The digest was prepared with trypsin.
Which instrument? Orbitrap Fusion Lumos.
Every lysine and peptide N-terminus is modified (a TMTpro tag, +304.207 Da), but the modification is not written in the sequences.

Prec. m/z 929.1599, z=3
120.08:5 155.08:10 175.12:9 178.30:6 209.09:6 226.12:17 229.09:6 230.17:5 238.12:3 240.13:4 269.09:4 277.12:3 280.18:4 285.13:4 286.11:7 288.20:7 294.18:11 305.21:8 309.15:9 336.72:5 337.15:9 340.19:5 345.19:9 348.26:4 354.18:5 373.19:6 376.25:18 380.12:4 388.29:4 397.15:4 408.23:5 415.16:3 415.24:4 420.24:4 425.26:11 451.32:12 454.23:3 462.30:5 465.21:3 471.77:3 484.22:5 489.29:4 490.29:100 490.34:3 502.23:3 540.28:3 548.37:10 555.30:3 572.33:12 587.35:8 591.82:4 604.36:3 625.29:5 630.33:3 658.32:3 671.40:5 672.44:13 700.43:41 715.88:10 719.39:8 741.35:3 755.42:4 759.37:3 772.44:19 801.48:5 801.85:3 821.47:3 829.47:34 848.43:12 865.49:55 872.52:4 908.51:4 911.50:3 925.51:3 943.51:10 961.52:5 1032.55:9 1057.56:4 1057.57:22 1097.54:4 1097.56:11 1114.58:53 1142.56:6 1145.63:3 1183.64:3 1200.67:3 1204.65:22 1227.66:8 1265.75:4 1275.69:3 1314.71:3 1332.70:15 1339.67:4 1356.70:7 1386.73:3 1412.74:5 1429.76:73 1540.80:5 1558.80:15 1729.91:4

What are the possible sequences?
ANPLENNGIEPGAFEGVTVFHIR (99%)

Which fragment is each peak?
120.08 immonium F, 155.08 int PG, 175.12 y1+, 226.12 int PGA, 229.09 int NN, 277.12 int FE, 285.13 int FH, 286.11 int NNG, 288.20 y2+, 305.21 intact tag, 340.19 int PLE, 348.26 a1+, 373.19 int PGAF, 376.25 b1+, 408.23 y3-NH3+, 415.16 int ENNG, 425.26 y3+, 454.23 int NPLE, 462.30 a2+, 490.29 b2+, 502.23 int PGAFE, 555.30 y4-NH3+, 572.33 y4+, 587.35 b3+, 625.29 int PLENNG, 671.40 y5+, 672.44 a4+, 700.43 b4+, 755.42 y6-NH3+, 772.44 y6+, 801.48 a5+, 829.47 b5+, 911.50 y8-NH3+, 925.51 b6-H2O+, 943.51 b6+, 1057.56 b7+, 1057.57 y9+, 1097.56 b8-NH3+, 1114.58 b8+, 1204.65 y10+, 1227.66 b9+, 1275.69 y11+, 1332.70 y12+, 1339.67 b10-NH3+, 1356.70 b10+, 1412.74 y13-NH3+, 1429.76 y13+, 1540.80 y14-H2O+, 1558.80 y14+

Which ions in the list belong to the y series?
y1, y2, y3, y4, y5, y6, y9, y10, y11, y12, y13 and y14.

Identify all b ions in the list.
b1, b2, b3, b4, b5, b6, b7, b8, b9 and b10.